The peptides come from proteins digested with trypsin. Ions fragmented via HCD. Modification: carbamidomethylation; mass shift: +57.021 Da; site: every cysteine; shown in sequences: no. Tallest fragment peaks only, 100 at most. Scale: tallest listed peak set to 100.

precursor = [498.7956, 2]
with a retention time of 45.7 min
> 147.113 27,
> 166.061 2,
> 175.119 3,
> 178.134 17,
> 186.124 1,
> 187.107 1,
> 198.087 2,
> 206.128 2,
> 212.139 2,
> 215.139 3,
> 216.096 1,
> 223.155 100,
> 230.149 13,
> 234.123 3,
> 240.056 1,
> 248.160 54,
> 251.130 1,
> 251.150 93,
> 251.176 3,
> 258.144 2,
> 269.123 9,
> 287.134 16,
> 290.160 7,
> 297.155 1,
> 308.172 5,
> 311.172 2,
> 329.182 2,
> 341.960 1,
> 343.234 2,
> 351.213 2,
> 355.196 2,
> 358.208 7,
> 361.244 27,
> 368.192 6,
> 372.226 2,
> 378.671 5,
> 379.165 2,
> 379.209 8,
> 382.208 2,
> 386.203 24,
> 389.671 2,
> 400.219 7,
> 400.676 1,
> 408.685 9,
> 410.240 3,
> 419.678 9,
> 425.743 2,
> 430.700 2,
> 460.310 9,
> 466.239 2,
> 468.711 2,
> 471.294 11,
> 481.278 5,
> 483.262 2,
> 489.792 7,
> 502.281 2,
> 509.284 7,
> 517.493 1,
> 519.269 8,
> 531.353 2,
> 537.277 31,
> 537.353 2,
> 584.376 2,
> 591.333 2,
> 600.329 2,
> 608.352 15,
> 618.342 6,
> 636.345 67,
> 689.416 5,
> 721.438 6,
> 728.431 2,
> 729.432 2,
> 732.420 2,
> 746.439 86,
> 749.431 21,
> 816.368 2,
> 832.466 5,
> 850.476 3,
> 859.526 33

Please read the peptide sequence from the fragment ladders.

Taking the precursor at m/z 498.7956 with its charge of 2+, we get a neutral mass of 995.577 Da.

y ladder, starting at 19.018 for water plus a proton, read from the C-terminus:
y1 147.113: +128.095 = K
y2 248.160: +101.047 = T
y3 361.244: +113.084 = L/I
y4 460.310: +99.066 = V
y5 531.353: +71.043 = A
y7 689.416: +158.063 = a gap, perhaps A + S, or G + T
y8 746.439: +57.023 = G
y9 859.526: +113.087 = L/I
Delta mass, final y ion to intact peptide (MH+): 137.06 = H

b series from the N-terminal end, starting value H+ (1.007):
b2 251.150: +250.143 = a gap, perhaps H + L/I
b3 308.172: +57.022 = G
b4 379.209: +71.037 = A
b5 466.239: +87.030 = S
b6 537.277: +71.038 = A
b7 636.345: +99.068 = V
b8 749.431: +113.086 = L/I
b9 850.476: +101.045 = T
Last b ion to MH+ minus water: 128.10 = K

Peptide matched to the spectrum: HLGASAVITK, computed mass 995.576 Da. Telling L from I takes more than these masses.

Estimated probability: 99%
Identified fragments:
| m/z | ion |
|---|---|
| 223.155 | a2 |
| 251.150 | b2 |
| 746.439 | y8 |
| 636.345 | b7 |
| 248.160 | y2 |
| 859.526 | y9 |
| 537.277 | b6 |
| 361.244 | y3 |
| 147.113 | y1 |
| 749.431 | b8 |
| 287.134 | internal GASA |
| 608.352 | a7 |
| 230.149 | y2-H2O |
| 460.310 | y4 |
| 519.269 | b6-H2O |
| 379.209 | b4 |
| 290.160 | b3-H2O |
| 489.792 | precursor-H2O++ |
| 509.284 | a6 |
| 721.438 | a8 |
| 618.342 | b7-H2O |
| 832.466 | b9-H2O |
| 689.416 | y7 |
| 308.172 | b3 |
| 215.139 | internal IT |
| 850.476 | b9 |
| 198.087 | internal GAS-H2O |
| 425.743 | b9++ |
| 343.234 | y3-H2O |
| 531.353 | y5 |
| 728.431 | y8-H2O |
| 466.239 | b5 |
| 258.144 | internal SAV |
| 329.182 | internal LGAS |
| 351.213 | a4 |
| 216.096 | internal GAS |